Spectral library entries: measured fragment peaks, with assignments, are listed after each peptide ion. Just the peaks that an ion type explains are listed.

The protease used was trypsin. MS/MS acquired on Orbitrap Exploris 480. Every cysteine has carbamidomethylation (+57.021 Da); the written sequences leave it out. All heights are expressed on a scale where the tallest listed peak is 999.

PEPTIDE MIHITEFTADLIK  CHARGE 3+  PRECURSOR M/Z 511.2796
120.08 (999) (immonium F), 559.34 (405) (y5), 660.39 (379) (y6), 382.19 (361) (b3), 110.07 (233) (immonium H), 129.10 (227) (y1-18), 147.11 (226) (y1), 725.36 (198) (b6)
707.35 (183) (b6-18), 488.31 (170) (y4), 495.27 (170) (b4), 251.15 (165) (int(IH)), 596.32 (145) (b5), 288.12 (139) (int(TAD)), 260.20 (137) (y2), 578.31 (124) (b5-18)
401.20 (115) (int(TADL)), 300.16 (115) (int(ADL)), 130.09 (112) (y1-17), 217.14 (102) (a2)
Probability: 0.99

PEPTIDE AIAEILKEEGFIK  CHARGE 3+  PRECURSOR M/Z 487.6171
120.08 (999) (immonium F), 157.13 (725) (a2), 1276.71 (484) (y11), 850.47 (423) (y7), 963.55 (388) (y8), 129.10 (382) (y1-18), 147.11 (319) (y1), 243.13 (270) (int(EI))
1076.63 (244) (y9), 722.37 (229) (y6), 201.09 (187) (int(AE)), 130.09 (181) (y1-17), 185.13 (176) (b2), 314.17 (169) (int(IAE)), 704.36 (158) (y6-18), 260.20 (121) (y2)
1205.68 (110) (y10), 215.14 (104) (int(EI-28)), 173.09 (94) (int(AE-28))
Probability: 0.99

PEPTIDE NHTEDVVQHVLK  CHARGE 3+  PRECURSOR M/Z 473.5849
597.23 (999) (b5), 696.29 (825) (b6), 110.07 (786) (immonium H), 252.11 (581) (b2), 723.45 (535) (y6), 129.10 (526) (y1-18), 147.11 (476) (y1), 607.36 (427) (y5-17)
624.38 (419) (y5), 496.32 (372) (y4), 1060.48 (310) (b9), 130.09 (308) (y1-17), 580.20 (288) (b5-17), 235.08 (274) (b2-17), 365.19 (272) (int(VQH)), 923.42 (263) (b8)
237.14 (225) (int(HV)), 795.36 (198) (b7), 668.30 (170) (a6), 679.27 (162) (b6-17), 1043.45 (161) (b9-17), 228.13 (157) (int(VQ)), 260.20 (153) (y2), 579.22 (148) (b5-18)
464.26 (147) (int(VVQH))
Probability: 0.99